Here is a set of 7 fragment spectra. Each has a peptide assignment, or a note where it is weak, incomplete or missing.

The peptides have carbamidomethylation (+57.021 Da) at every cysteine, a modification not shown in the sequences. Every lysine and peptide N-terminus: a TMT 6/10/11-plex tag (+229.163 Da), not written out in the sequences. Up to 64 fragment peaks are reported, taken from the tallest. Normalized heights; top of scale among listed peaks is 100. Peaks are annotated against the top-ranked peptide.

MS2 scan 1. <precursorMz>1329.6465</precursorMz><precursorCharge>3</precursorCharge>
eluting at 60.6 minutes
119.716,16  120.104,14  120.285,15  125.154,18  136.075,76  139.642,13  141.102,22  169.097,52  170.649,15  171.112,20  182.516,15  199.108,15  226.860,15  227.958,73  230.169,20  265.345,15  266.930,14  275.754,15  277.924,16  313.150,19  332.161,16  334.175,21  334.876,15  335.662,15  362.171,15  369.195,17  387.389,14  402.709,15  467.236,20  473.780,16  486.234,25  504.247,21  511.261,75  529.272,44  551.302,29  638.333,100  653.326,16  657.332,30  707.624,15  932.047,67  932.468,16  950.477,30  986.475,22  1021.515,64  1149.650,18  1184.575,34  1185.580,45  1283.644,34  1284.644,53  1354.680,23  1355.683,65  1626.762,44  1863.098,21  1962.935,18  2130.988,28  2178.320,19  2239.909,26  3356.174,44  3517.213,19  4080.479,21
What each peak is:
529.272  y4
657.332  y5 +Q
551.302  b3 +SYA
638.333  b4 +S
950.477  b7 +PSQ
1021.515  b8 +A
1184.575  b9 +Y
1283.644  b10 +V
1354.680  b11 +A
511.261  y4-H2O
932.468  b7-H2O
313.150  int. PSQ
332.161  int. PAY
334.175  int. AYV
362.171  int. PTY
504.247  int. PTYAA
136.075  imm Y
230.169  intact tag
1185.580  b9+i
1284.644  b10+i
1355.683  b11+i
Sequence: SYASPSQAYVAPTYAAPAYTAPAYATHQAEQPQER via the M+1 peak (0.80) / SYASPSQAYVAPTYAAPAYTAPAYATHQ(deam)AEQPQER (0.05)

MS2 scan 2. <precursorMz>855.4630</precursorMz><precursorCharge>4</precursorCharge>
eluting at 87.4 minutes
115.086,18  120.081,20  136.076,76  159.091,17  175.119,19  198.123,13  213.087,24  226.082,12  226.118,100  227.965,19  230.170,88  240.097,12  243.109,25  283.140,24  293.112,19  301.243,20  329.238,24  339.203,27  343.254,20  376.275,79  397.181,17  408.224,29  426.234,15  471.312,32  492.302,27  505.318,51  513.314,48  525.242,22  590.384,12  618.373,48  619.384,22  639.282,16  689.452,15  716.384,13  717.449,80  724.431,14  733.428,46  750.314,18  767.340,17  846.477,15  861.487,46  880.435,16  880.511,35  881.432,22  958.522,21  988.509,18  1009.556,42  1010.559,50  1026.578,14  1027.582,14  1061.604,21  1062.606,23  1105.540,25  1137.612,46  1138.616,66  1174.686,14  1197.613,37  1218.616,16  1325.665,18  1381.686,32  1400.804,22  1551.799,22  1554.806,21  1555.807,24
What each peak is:
376.275  y1 +K
505.318  y2 +E
733.428  y4 +DL
861.487  y5 +Q
1061.604  y7 +SI
1174.686  y8 +I
343.254  b1 +I
471.312  b2 +Q
717.449  b4 +FV
880.511  b5 +Y
1009.556  b6 +E
1137.612  b7 +Q
590.384  a3
689.452  a4
283.140  int. QPG
339.203  int. QIP
397.181  int. PGQN
426.234  int. PQIS
525.242  int. PGQNQ
639.282  int. PGQNQN
120.081  imm F
136.076  imm Y
230.170  intact tag
1010.559  b6+i
1062.606  y7+i
1138.616  b7+i
Sequence: IQFVYEQPGQNQNQIPQISIQDLEK via the M+3 peak (0.75) / IQFVYEQPGQN(deam)QNQIPQISIQDLEK via the M+2 peak (0.05) / IQFVYEQPGQNQN(deam)QIPQISIQDLEK via the M+2 peak (0.05)

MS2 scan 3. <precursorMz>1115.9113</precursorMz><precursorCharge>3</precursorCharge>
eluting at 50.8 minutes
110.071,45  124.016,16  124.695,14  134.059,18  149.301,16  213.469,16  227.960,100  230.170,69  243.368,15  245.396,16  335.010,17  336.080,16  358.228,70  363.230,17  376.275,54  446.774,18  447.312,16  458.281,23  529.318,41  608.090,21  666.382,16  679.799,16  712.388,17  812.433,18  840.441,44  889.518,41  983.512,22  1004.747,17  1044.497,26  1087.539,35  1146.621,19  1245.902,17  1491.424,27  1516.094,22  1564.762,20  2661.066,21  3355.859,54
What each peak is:
376.275  y1 +K
889.518  y6
1146.621  y8 +QE
358.228  b1 +Q
712.388  b4 +PQE
840.441  b5 +Q
110.071  imm H
230.170  intact tag
Sequence: QPQEQPLQQEELQHQQQEPTVTDK via the M+1 peak (0.90)

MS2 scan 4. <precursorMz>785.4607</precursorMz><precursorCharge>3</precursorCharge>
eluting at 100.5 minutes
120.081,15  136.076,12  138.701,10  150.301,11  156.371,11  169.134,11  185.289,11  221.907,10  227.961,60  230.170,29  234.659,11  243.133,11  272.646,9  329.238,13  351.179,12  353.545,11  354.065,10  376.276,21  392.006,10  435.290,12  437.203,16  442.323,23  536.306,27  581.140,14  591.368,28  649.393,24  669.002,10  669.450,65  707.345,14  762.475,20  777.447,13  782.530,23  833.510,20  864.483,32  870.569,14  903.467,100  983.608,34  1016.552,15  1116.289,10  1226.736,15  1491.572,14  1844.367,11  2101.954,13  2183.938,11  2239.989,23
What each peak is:
437.203  y4
707.345  y6 +NR
903.467  y8 +PV
1016.552  y9 +I
329.238  b1 +V
442.323  b2 +L
669.450  b4 +LN
782.530  b5 +L
983.608  b7 +SN
120.081  imm F
230.170  intact tag
Sequence: VLLNLSNLELIPVNRPSSF (0.99)

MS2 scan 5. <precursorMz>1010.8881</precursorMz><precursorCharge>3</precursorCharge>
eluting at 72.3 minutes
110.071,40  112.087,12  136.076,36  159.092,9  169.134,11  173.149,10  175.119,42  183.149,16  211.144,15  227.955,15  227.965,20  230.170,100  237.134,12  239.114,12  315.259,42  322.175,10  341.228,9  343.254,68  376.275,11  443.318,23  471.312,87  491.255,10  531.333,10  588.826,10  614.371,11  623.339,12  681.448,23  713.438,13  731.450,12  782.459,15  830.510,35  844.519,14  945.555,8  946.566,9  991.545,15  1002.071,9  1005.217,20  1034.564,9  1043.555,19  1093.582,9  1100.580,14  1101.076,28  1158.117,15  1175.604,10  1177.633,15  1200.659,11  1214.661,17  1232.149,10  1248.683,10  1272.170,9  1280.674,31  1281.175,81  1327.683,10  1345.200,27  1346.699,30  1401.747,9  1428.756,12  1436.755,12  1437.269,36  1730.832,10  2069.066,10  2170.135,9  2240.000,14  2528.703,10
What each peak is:
175.119  y1 +R
491.255  y4 +STQ
830.510  y7 +LLI
1093.582  y20^2
343.254  b1 +L
471.312  b2 +Q
681.448  b4 +PI
844.519  b5 +Y
945.555  b6 +T
1100.580  b18^2
1327.683  y12-H2O
1034.564  b17-NH3^2
315.259  a1
443.318  a2
112.087  imm R-NH3
136.076  imm Y
230.170  intact tag
946.566  b6+i
1101.076  b18^2+i
Sequence: LQPIYTPSSAQLRPSSEDLLISTQR via the M+1 peak (0.70) / LQPIYTPSSAQ(deam)LRPSSEDLLISTQR (0.15)

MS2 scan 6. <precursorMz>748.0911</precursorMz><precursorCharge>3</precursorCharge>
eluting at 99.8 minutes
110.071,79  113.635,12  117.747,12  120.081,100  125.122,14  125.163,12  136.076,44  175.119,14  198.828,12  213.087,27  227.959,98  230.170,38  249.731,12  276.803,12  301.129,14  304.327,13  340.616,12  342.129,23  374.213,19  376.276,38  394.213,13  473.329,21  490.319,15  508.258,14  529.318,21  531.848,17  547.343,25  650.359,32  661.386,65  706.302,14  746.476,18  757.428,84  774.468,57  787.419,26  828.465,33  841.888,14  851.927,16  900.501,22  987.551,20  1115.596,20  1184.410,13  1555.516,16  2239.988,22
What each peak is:
175.119  y1 +R
374.213  y3 +AQ
650.359  y5 +YL
787.419  y6 +H
394.213  y6^2
900.501  y7 +L
547.343  b3 +IGF
661.386  b4 +N
774.468  b5 +I
1115.596  b8 +PDE
746.476  a5
213.087  int. PD
301.129  int. HY
342.129  int. PDE
110.071  imm H
120.081  imm F
136.076  imm Y
230.170  intact tag
Sequence: IGFNIPDELLLHYLAQR via the M+1 peak (0.99)

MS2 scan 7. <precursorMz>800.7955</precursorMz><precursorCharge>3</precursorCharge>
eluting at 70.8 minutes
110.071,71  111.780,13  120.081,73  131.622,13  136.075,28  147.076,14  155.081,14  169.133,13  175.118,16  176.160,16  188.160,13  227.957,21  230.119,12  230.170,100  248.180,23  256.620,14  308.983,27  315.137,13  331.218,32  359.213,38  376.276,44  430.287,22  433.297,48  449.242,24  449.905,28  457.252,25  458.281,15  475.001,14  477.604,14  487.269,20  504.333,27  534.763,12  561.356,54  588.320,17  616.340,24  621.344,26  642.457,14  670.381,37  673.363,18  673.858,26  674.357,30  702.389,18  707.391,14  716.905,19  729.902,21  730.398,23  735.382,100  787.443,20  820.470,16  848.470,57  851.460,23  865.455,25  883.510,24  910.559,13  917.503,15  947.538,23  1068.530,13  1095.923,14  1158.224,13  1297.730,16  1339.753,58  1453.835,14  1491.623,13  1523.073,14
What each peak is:
175.118  y1 +R
457.252  y4 +PGQ
1339.753  y10
670.381  y10^2
359.213  b1 +E
458.281  b2 +V
621.344  b3 +Y
735.382  b4 +N
848.470  b5 +I
947.538  b6 +V
910.559  y6-NH3
331.218  a1
430.287  a2
707.391  a4
820.470  a5
883.510  int. PEGELK
136.075  imm Y
230.170  intact tag
Sequence: EVYNIVLPEGELKPGQR via the M+1 peak (0.99)

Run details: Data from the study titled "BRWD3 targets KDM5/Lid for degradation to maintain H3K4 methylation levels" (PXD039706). The analysed material came from Drosophila melanogaster. Sample conditions: material: embryos; time: 18-24 h after egg laying; extract: anti-HA immunoprecipitation; mixed conditions: BRWD3-HA IP and Oregon-R control IP, 3 replicates each. The digesting enzyme was trypsin. The measurements used Orbitrap Fusion as the mass spectrometer and HCD for fragmentation.